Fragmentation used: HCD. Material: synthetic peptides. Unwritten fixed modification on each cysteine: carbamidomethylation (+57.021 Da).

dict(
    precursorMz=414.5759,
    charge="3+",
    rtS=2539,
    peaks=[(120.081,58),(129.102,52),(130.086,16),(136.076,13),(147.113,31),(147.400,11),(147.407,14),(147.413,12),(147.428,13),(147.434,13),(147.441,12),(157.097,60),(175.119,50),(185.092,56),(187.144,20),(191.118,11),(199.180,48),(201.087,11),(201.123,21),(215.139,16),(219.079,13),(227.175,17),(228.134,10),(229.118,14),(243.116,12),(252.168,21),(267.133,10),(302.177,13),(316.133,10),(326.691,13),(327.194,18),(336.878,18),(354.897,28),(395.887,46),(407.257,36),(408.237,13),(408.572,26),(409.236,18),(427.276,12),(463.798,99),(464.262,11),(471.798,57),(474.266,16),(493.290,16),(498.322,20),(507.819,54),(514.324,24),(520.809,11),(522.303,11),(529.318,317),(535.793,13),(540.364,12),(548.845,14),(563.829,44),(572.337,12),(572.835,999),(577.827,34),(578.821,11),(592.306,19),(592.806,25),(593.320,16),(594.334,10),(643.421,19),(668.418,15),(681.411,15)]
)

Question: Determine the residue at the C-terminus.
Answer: That is arginine (R).

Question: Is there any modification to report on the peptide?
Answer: No, there is none to report.

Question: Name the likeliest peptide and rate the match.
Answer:
1. PSMLQQLLRR: secure, 99%

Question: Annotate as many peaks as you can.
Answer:
157.097 a2
175.119 y1
185.092 b2
199.180 internal-LL-CO
219.079 internal-SM
227.175 internal-LL
316.133 b3
407.257 y6++
408.572 precursor-H2O+++
427.276 y3-NH3
463.798 y7++
520.809 y8-NH3++
529.318 y8++
540.364 y4-NH3
563.829 y9-H2O++
572.835 y9++
668.418 y5-NH3

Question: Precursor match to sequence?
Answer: That is an error of -1.2 ppm, since the calculated m/z is 414.5764.

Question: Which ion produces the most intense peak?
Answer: The peak at m/z 572.835 is the ion y9++, which here means the last 9 residues (SMLQQLLRR), charge 2+.

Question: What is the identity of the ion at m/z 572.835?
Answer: m/z 572.835: y9++, the last 9 residues (SMLQQLLRR), charge 2+.

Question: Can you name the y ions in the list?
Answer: y1, y6, y7, y8 and y9.